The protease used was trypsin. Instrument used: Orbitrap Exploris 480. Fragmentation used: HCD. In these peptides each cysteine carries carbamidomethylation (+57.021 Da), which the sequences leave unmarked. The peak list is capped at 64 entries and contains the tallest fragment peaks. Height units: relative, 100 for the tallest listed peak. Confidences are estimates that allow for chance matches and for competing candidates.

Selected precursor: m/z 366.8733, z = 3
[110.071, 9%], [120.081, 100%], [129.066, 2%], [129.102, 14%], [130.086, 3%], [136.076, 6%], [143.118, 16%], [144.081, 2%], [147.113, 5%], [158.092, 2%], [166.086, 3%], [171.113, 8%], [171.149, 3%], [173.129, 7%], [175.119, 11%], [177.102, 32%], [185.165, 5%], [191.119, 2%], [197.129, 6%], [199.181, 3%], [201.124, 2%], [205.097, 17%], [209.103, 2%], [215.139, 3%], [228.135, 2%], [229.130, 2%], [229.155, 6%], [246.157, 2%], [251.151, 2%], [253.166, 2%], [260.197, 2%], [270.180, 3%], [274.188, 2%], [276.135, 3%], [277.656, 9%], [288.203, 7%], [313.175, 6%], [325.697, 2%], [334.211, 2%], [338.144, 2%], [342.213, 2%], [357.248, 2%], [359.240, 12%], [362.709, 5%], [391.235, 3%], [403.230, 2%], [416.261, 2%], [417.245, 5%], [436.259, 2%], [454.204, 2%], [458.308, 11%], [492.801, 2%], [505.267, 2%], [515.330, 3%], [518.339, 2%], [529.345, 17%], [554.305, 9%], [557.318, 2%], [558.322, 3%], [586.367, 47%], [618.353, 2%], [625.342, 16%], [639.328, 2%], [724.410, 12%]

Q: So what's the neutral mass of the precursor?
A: That works out to 1097.598 Da: (m/z − 1.00728) × 3.

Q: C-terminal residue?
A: R, that is, arginine.

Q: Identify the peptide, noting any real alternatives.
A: GFAVVAHEIR - 99%

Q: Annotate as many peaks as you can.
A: 120.081 imm. F | 177.102 a2 | 205.097 b2 | 625.342 y5 | 143.118 internal AV-CO | 724.410 y6 | 175.119 y1 | 110.071 imm. H | 277.656 y4 2+ | 554.305 y4 | 171.113 internal AV | 288.203 y2 | 313.175 y5 2+ | 417.245 y3 | 362.709 y6 2+ | 276.135 b3 | 270.180 internal AVV | 209.103 internal AH | 158.092 y1-NH3 | 338.144 internal AHE

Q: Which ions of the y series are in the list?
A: y1, y2, y3, y4, y5 and y6.

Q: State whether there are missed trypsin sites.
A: There are none.